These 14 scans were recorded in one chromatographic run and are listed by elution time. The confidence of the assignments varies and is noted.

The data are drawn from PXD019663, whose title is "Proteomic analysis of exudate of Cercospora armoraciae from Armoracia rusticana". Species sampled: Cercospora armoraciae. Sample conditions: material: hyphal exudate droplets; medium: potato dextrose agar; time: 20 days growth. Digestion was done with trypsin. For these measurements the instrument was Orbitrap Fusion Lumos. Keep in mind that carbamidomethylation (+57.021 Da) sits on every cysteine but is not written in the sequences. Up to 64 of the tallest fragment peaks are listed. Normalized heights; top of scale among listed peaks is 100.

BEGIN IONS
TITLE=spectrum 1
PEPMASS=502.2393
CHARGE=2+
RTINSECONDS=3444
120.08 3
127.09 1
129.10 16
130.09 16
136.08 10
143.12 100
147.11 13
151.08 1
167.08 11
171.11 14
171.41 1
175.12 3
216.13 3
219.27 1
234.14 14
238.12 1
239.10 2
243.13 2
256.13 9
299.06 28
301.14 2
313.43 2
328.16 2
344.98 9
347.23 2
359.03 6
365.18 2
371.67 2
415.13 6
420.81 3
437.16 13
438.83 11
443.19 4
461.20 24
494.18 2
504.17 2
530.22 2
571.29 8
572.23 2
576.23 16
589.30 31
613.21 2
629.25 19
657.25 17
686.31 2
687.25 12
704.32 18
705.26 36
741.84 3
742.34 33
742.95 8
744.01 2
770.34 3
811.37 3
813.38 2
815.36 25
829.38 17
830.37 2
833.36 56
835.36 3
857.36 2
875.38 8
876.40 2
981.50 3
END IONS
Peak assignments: 147.11 (y1), 234.14 (y2), 347.23 (y3), 704.32 (y6), 833.36 (y7), 171.11 (b2), 437.16 (b4), 494.18 (b5), 657.25 (b6), 770.34 (b7), 857.36 (b8), 129.10 (y1-H2O), 130.09 (y1-NH3), 216.13 (y2-H2O), 686.31 (y6-H2O), 815.36 (y7-H2O), 143.12 (a2), 629.25 (a6), 742.34 (a7), 829.38 (a8), 243.13 (int. IE), 136.08 (imm Y)
Best candidate: GIEDGYISK and a sodium ion in place of a proton (+21.982 Da), position not fixed by the fragments - fairly confident

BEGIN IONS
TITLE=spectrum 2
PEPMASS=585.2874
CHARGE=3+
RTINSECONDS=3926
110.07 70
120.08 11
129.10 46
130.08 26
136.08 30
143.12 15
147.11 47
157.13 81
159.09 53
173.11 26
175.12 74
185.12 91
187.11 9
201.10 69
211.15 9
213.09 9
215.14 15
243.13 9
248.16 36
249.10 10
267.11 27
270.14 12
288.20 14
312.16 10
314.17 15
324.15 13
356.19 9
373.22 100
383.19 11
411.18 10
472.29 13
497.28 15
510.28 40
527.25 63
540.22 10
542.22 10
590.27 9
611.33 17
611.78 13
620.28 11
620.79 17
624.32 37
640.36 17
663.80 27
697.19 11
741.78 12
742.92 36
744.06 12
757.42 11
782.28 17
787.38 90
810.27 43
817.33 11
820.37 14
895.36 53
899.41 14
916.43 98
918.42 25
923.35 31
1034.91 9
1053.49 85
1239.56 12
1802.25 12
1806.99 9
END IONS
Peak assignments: 175.12 (y1), 373.22 (y3), 510.28 (y4), 624.32 (y5), 787.38 (y6), 916.43 (y7), 1053.49 (y8), 527.25 (y8²⁺), 1239.56 (y9), 620.28 (y9²⁺), 663.80 (y10²⁺), 820.37 (y13²⁺), 185.12 (b2), 314.17 (b3), 356.19 (y3-NH3), 899.41 (y7-NH3), 611.78 (y9-NH3²⁺), 157.13 (a2), 215.14 (int. EL-CO), 243.13 (int. EL), 249.10 (int. HE-H2O), 267.11 (int. HE), 324.15 (int. WH), 411.18 (int. SWH), 540.22 (int. SWHE), 110.07 (imm H), 136.08 (imm Y), 159.09 (imm W), 620.79 (y9²⁺ M+1)
Best candidate: IAELSWHEYNHPTR as its M+1 isotope - confident
Mods: none
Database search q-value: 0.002
Order not shown by the fragments: P12-T13

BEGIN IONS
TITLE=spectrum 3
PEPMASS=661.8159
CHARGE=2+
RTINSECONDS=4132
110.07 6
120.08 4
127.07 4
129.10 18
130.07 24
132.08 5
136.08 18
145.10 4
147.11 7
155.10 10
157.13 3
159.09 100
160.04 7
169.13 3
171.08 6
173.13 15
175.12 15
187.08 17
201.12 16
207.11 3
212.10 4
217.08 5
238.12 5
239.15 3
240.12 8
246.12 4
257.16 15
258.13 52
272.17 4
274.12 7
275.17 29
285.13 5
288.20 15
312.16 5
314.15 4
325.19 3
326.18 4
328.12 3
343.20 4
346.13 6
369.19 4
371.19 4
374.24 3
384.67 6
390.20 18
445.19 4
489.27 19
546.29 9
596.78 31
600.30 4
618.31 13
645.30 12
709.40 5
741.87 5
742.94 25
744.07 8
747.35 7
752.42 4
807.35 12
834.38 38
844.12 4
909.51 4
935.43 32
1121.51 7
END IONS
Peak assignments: 147.11 (y1), 275.17 (y2), 390.20 (y3), 489.27 (y4), 618.31 (y5), 747.35 (y6), 834.38 (y7), 935.43 (y8), 1121.51 (y9), 201.12 (b2), 257.16 (y2-H2O), 600.30 (y5-H2O), 173.13 (a2), 217.08 (int. SE), 246.12 (int. SW-CO), 274.12 (int. SW), 328.12 (int. SEE-H2O), 346.13 (int. SEE), 445.19 (int. SEEV), 159.09 (imm W)
Best candidate: LSWTSEEVDQK as its M+1 isotope - confident
Mods: none
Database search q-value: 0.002
Order not shown by the fragments: L1-S2

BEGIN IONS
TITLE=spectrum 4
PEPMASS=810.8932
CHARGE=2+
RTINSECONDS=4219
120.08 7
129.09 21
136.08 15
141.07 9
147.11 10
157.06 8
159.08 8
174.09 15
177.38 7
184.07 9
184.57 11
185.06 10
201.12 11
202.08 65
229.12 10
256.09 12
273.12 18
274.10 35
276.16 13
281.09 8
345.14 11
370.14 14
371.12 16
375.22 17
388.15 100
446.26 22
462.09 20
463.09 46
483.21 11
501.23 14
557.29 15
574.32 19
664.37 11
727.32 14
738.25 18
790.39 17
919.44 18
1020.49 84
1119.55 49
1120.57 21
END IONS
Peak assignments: 147.11 (y1), 276.16 (y2), 375.22 (y3), 446.26 (y4), 574.32 (y5), 790.39 (y7), 919.44 (y8), 1020.49 (y9), 1119.55 (y10), 202.08 (b2), 273.12 (b3), 388.15 (b4), 501.23 (b5), 557.29 (y5-NH3), 184.07 (b2-H2O), 185.06 (b2-NH3), 256.09 (b3-NH3), 370.14 (b4-H2O), 371.12 (b4-NH3), 483.21 (b5-H2O), 174.09 (a2), 141.07 (int. SA-H2O), 159.08 (int. SA), 201.12 (int. VT), 229.12 (int. DL), 274.10 (int. SAD), 345.14 (int. TDQ)
Best candidate: NSADLVTETDQAVEK as its M+1 isotope - confident
Mods: none
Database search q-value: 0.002
Order not shown by the fragments: N1-S2, T9-D10

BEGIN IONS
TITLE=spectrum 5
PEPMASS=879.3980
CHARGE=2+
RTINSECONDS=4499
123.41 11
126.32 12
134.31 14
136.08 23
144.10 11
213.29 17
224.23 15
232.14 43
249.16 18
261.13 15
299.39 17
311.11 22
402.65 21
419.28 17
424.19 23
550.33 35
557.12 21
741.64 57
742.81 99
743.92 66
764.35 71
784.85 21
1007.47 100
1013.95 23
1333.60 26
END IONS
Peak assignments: 232.14 (y2), 764.35 (y8), 1007.47 (y11), 1333.60 (y13), 424.19 (b3), 249.16 (a2), 136.08 (imm Y)
Best candidate: YLM[Oxidation]YYSGVTTTGGDGR as its M+1 isotope - leaning

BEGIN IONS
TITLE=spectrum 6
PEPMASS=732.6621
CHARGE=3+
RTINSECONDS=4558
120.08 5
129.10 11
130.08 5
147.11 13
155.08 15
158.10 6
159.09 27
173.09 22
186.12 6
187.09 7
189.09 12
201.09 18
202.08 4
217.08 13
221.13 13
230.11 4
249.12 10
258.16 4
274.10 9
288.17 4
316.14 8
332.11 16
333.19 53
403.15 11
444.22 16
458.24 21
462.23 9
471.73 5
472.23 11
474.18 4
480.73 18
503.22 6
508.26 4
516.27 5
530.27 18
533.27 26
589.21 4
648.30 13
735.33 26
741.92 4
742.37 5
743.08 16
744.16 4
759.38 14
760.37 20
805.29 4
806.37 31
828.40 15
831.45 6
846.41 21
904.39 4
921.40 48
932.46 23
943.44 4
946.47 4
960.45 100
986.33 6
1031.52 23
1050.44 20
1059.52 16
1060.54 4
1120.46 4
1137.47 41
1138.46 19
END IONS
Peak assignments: 147.11 (y1), 333.19 (y2), 462.23 (y3), 533.27 (y4), 648.30 (y5), 735.33 (y6), 806.37 (y7), 921.40 (y8), 1050.44 (y9), 1137.47 (y10), 201.09 (b2), 458.24 (b4), 759.38 (b7), 846.41 (b8), 960.45 (b9), 480.73 (b9²⁺), 1059.52 (b10), 530.27 (b10²⁺), 129.10 (y1-H2O), 444.22 (y3-H2O), 316.14 (y5-NH3²⁺), 828.40 (b8-H2O), 471.73 (b9-H2O²⁺), 173.09 (a2), 932.46 (a9), 1031.52 (a10), 155.08 (int. PG), 189.09 (int. SE-CO), 202.08 (int. SN), 217.08 (int. SE), 258.16 (int. TR), 274.10 (int. DAS), 332.11 (int. SED), 403.15 (int. SEDA), 503.22 (int. PGFSN), 120.08 (imm F), 159.09 (imm W)
Best candidate: AETRPGFSNVSEDASDAEWK - confident
Mods: none
Mass error: -5.6 ppm
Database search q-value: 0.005
Order not shown by the fragments: A1-E2, T3-R4, P5-F7

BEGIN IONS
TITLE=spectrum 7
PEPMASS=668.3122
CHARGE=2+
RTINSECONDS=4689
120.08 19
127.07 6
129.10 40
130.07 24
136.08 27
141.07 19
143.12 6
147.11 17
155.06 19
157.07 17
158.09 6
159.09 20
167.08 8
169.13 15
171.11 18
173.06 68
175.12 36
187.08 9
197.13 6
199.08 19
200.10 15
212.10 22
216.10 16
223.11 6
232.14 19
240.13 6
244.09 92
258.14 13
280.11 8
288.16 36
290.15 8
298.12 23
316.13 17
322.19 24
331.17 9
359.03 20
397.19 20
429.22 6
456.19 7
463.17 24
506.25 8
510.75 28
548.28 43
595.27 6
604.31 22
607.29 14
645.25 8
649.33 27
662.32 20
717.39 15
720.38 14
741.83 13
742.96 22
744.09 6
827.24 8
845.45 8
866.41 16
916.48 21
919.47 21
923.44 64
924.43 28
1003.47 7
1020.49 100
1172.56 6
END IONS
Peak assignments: 175.12 (y1), 322.19 (y2), 548.28 (y4), 662.32 (y5), 866.41 (y7), 923.44 (y8), 1020.49 (y9), 510.75 (y9²⁺), 173.06 (b2), 244.09 (b3), 158.09 (y1-NH3), 1003.47 (y9-NH3), 216.10 (a3), 200.10 (int. GAA), 212.10 (int. NP), 240.13 (int. AAP), 120.08 (imm F)
Best candidate: DGAAPGGFNPEFR as its M+1 isotope - confident
Mods: none
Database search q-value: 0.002
Order not shown by the fragments: D1-G2, G7-F8, P10-E11

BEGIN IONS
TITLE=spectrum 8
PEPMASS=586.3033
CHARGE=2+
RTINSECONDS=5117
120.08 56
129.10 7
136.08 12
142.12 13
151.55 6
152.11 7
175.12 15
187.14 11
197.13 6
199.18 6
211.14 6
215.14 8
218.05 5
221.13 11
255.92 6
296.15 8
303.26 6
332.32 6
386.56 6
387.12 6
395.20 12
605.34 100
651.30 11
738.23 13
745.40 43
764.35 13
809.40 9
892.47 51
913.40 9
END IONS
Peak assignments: 175.12 (y1), 395.20 (y3), 605.34 (y5), 809.40 (y7), 215.14 (b2), 745.40 (y7-CH4SO), 197.13 (b2-H2O), 187.14 (a2), 211.14 (int. PL), 120.08 (imm F), 136.08 (imm Y)
Best candidate: LTFGM[Oxidation]PLYGR as its M+1 isotope - confident
Mods: oxidation on M5
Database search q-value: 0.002
Order not shown by the fragments: L1-T2, G4-M5, P6-L7, Y8-G9

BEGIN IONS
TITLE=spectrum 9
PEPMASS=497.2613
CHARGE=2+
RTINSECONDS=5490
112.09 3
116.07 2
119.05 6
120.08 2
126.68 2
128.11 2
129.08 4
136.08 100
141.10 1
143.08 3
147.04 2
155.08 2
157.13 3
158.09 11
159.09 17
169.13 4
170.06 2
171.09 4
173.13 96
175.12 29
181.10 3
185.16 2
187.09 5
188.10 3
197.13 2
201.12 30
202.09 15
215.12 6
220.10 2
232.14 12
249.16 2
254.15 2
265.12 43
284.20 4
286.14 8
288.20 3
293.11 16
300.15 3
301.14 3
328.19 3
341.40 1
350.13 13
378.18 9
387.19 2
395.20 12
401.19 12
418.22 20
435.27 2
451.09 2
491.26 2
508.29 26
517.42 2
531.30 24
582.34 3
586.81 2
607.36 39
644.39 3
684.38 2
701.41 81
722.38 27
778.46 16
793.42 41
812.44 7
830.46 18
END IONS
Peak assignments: 175.12 (y1), 232.14 (y2), 418.22 (y3), 531.30 (y4), 644.39 (y5), 701.41 (y6), 830.46 (y7), 293.11 (b2), 350.13 (b3), 158.09 (y1-NH3), 215.12 (y2-NH3), 401.19 (y3-NH3), 684.38 (y6-NH3), 812.44 (y7-H2O), 265.12 (a2), 284.20 (int. GLL), 300.15 (int. EGL), 112.09 (imm R-NH3), 136.08 (imm Y), 159.09 (imm W)
Best candidate: YEGLLWGR - confident
Mods: none
Mass error: +0.1 ppm
Order not shown by the fragments: none

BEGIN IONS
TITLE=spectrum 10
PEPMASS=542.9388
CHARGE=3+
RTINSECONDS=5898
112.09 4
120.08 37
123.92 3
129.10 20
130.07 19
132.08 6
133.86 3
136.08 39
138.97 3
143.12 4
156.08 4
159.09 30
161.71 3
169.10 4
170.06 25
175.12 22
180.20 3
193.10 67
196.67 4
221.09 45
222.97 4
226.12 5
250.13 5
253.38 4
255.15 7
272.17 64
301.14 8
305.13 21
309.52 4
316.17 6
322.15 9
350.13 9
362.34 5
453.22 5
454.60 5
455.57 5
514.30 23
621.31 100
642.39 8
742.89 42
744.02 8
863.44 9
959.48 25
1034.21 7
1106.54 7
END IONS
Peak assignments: 175.12 (y1), 272.17 (y2), 514.30 (y4), 642.39 (y5), 959.48 (y8), 1106.54 (y9), 255.15 (y2-NH3), 322.15 (a2), 350.13 (int. FSD), 112.09 (imm R-NH3), 120.08 (imm F), 136.08 (imm Y), 159.09 (imm W)
Best candidate: WYGLFSDDKIEPR as its M+1 isotope - confident
Mods: none
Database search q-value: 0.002
Order not shown by the fragments: W1-L4, S6-D8, I10-E11

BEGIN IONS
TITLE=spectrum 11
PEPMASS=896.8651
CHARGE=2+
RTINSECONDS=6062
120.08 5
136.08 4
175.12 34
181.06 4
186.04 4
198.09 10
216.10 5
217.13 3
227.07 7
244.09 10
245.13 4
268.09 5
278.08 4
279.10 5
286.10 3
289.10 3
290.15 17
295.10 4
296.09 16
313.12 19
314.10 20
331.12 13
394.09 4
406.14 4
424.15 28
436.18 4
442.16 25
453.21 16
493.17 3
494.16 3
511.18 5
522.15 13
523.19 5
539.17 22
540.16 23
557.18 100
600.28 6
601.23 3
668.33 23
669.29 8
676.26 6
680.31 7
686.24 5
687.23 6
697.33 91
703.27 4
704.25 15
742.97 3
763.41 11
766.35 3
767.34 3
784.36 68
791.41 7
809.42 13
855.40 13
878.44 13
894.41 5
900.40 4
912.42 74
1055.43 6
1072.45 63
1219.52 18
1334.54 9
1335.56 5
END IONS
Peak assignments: 175.12 (y1), 290.15 (y2), 453.21 (y3), 600.28 (y4), 697.33 (y5), 784.36 (y6), 855.40 (y7), 912.42 (y8), 1072.45 (y9), 1219.52 (y10), 1334.54 (y11), 244.09 (b2), 331.12 (b3), 436.18 (y3-NH3), 680.31 (y5-NH3), 766.35 (y6-H2O), 767.34 (y6-NH3), 894.41 (y8-H2O), 1055.43 (y9-NH3), 227.07 (b2-NH3), 313.12 (b3-H2O), 314.10 (b3-NH3), 442.16 (b4-NH3), 557.18 (b5-NH3), 703.27 (b6-H2O), 704.25 (b6-NH3), 216.10 (a2), 245.13 (int. PF), 279.10 (int. YD), 289.10 (int. CGA), 120.08 (imm F), 136.08 (imm Y)
Best candidate: QN[Deamidated]SQDFCGASPFYDR - confident
Mods: deamidation on N2
Mass error: -0.1 ppm
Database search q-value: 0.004
Order not shown by the fragments: Q1-N2

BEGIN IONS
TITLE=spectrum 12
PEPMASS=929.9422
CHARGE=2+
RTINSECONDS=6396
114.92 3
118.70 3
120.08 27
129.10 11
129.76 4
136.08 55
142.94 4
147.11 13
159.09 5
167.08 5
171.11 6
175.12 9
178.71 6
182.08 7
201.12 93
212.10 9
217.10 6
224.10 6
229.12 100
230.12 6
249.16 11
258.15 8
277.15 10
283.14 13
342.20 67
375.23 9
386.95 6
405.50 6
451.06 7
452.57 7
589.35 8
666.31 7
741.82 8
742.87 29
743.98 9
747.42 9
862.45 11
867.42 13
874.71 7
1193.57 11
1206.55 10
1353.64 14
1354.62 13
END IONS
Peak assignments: 147.11 (y1), 375.23 (y3), 589.35 (y5), 747.42 (y7), 862.45 (y8), 1206.55 (y11), 229.12 (b2), 342.20 (b3), 129.10 (y1-H2O), 258.15 (y2-H2O), 201.12 (a2), 249.16 (int. LY-CO), 277.15 (int. LY), 120.08 (imm F), 136.08 (imm Y)
Best candidate: DILYFNDDDGTTLVEK as its M+1 isotope - confident
Mods: none
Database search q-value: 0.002
Order not shown by the fragments: D1-I2, Y4-F5, N6-D8, G10-T11, T12-L13, V14-E15

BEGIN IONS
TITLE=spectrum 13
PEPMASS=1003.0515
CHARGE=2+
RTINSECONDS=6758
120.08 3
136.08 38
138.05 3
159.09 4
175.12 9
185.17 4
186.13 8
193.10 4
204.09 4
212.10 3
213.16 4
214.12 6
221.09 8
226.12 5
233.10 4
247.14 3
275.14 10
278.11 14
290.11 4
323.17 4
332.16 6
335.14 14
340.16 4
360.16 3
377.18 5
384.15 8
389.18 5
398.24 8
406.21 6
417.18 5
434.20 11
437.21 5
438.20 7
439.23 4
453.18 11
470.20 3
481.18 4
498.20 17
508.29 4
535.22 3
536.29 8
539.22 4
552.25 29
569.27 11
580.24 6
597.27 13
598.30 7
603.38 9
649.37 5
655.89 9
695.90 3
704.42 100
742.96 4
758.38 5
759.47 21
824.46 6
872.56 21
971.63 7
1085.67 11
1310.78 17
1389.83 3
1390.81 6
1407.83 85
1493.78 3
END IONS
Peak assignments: 175.12 (y1), 603.38 (y5), 759.47 (y7), 872.56 (y8), 971.63 (y9), 1085.67 (y10), 1310.78 (y12), 655.89 (y12²⁺), 1407.83 (y13), 704.42 (y13²⁺), 221.09 (b2), 384.15 (b3), 498.20 (b4), 597.27 (b5), 1389.83 (y13-H2O), 1390.81 (y13-NH3), 695.90 (y13-NH3²⁺), 481.18 (b4-NH3), 580.24 (b5-NH3), 193.10 (a2), 470.20 (a4), 569.27 (a5), 185.17 (int. VI-CO), 213.16 (int. VI), 226.12 (int. PQ), 278.11 (int. YN), 323.17 (int. PPQ), 335.14 (int. GYN), 340.16 (int. PQN), 377.18 (int. YNV), 434.20 (int. GYNV), 437.21 (int. PPQN), 536.29 (int. PPQNV), 136.08 (imm Y)
Best candidate: YGYNVPPQNVIGVTTLLR as its M+1 isotope - confident
Mods: none
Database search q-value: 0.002
Order not shown by the fragments: Y1-G2, P7-Q8, G12-V13, T14-L17

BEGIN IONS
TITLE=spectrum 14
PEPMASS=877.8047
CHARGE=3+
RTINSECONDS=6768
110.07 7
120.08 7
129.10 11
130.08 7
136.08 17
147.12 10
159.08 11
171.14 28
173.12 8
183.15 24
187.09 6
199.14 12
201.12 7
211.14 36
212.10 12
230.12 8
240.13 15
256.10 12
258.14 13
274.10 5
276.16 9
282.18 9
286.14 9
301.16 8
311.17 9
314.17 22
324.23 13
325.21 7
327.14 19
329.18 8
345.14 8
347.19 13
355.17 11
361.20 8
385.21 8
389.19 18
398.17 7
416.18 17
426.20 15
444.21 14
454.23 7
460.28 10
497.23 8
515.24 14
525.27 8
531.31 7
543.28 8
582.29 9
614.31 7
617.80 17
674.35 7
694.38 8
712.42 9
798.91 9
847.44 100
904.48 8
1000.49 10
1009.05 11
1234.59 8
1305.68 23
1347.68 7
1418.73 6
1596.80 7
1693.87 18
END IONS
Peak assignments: 276.16 (y2), 347.19 (y3), 460.28 (y4), 531.31 (y5), 694.38 (y6), 1305.68 (y11), 798.91 (y14²⁺), 1693.87 (y15), 847.44 (y15²⁺), 1009.05 (y18²⁺), 199.14 (b2), 314.17 (b3), 385.21 (b4), 543.28 (b6), 614.31 (b7), 129.10 (y1-H2O), 454.23 (b5-H2O), 525.27 (b6-H2O), 183.15 (int. PL-CO), 211.14 (int. PL), 212.10 (int. ASA-H2O), 230.12 (int. ASA), 240.13 (int. AAP), 274.10 (int. DAS), 286.14 (int. VDA), 324.23 (int. PLL), 345.14 (int. DASA), 389.19 (int. PPGH), 110.07 (imm H), 136.08 (imm Y)
Best candidate: VVDASAAPLLPPGHPQSWIYALAEK as its M+1 isotope - confident
Mods: none
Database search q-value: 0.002
Order not shown by the fragments: S5-A6, P8-L10, P12-H14, P15-I19, E24-K25